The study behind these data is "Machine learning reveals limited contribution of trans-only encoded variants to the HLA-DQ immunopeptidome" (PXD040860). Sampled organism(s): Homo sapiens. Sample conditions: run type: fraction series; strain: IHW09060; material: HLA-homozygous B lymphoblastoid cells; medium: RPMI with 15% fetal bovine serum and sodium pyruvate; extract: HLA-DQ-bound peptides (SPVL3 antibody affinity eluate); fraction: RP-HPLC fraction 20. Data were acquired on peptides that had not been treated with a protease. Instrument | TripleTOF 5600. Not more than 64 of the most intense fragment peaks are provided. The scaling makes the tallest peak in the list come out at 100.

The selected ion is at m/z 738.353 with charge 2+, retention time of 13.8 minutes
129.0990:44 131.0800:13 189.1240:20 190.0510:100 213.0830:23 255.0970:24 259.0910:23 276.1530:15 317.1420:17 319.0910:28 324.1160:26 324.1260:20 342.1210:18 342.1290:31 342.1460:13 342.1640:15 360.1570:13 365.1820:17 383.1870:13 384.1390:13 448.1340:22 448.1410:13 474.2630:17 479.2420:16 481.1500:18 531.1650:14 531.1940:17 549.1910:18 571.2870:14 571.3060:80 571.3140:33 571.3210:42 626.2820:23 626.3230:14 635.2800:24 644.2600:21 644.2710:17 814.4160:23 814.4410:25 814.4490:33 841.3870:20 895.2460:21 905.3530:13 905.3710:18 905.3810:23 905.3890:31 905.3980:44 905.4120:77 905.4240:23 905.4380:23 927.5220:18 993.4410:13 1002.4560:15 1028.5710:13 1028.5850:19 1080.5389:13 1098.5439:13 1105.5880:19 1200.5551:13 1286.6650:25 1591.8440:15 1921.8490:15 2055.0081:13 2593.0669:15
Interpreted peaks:
- y2+ +AV, 189.1240
- y3+ +S, 276.1530
- y5+ +PT, 474.2630
- y6+ +P, 571.3060
- y8+ +KD, 814.4410
- y9+ +I, 927.5220
- y10+ +T, 1028.5710
- y12+ +EE, 1286.6650
- b1+ +(ac)-M(ox), 190.0510
- b2+ +E, 319.0910
- b3+ +E, 448.1410
- b4+ +T, 549.1910
- b7+ +IKD, 905.3890
- b8+ +P, 1002.4560
- b10+ +PT, 1200.5551
- b11++ +S, 644.2710
- b2-CH4SO+, 255.0970
- b3-CH4SO+, 384.1390
- b4-H2O+, 531.1650
- b5-H2O+, 644.2600
- b11-H2O++, 635.2800
Proposed peptide: (ac)-M(ox)EETIKDPPTSAV
Estimated confidence: 99%
Modified residues: acetylation on the N-terminus and oxidation on M1; Chemical formula: C62H102N14O25S; Monoisotopic mass: 1474.6861 Da; Intensity explained: 37%; Source protein: Calcium-binding and coiled-coil domain-containing protein 2 (CALCOCO2, Q13137); Observed mass: 1474.691 Da; Stretches of unproven order: K6-D7, P9-T10, A12-V13